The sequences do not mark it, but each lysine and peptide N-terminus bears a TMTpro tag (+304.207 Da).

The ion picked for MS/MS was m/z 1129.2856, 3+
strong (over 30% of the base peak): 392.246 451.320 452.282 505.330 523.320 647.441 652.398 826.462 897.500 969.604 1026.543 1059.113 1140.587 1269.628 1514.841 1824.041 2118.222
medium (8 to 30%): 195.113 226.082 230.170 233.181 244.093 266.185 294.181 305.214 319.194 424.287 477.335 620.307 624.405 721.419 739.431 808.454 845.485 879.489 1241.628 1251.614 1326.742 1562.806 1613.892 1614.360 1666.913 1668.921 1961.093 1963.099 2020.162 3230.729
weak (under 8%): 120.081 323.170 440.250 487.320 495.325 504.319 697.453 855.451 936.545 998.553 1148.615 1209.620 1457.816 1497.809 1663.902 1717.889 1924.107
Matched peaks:
120.081 immonium F
195.113 internal-PP
226.082 internal-EN-H2O
244.093 internal-EN
294.181 internal-PPV
305.214 tag ion
323.170 internal-PPQ
392.246 b1
451.320 y1
477.335 a2
487.320 b2-H2O
504.319 internal-PPVPL
505.330 b2
624.405 a3
647.441 y3
652.398 b3
721.419 b4-H2O
739.431 b4
808.454 b5-H2O
826.462 b5
879.489 b6-H2O
897.500 b6
969.604 y6
998.553 a7
1026.543 b7
1059.113 y16^2+
1140.587 b8
1241.628 a9
1251.614 b9-H2O
1269.628 b9
1326.742 y8-NH3
1457.816 y9
1497.809 y24^2+
1514.841 y10
1562.806 b12
1824.041 y13
2020.162 y15
Best hit: SLFSSAENEPPVPLVGNW(+31.99)RPPQPVK (85%); or other (15%)
Molecular formula: C142[13C]14H243N35[15N]4O44
Calculated monoisotopic mass: 3384.8327 Da
Mass error: +0.7 ppm
Source protein: Carbonic anhydrase 3 (Ca3, P16015)
Position in protein: 227-251
Species: Mus musculus
Neutral mass: 3384.835 Da

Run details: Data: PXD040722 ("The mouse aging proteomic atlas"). The sample was sourced from Mus musculus. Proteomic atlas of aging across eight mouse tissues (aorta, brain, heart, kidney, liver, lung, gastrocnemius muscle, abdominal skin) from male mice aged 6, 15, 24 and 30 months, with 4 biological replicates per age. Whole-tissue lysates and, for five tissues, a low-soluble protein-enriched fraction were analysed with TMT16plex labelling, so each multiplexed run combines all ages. Sample details: strain: C57BL/6J; genotype: wild type; mixed in run: ages 6, 15, 24 and 30 months. enzyme=trypsin. Which instrument? Orbitrap Fusion Lumos.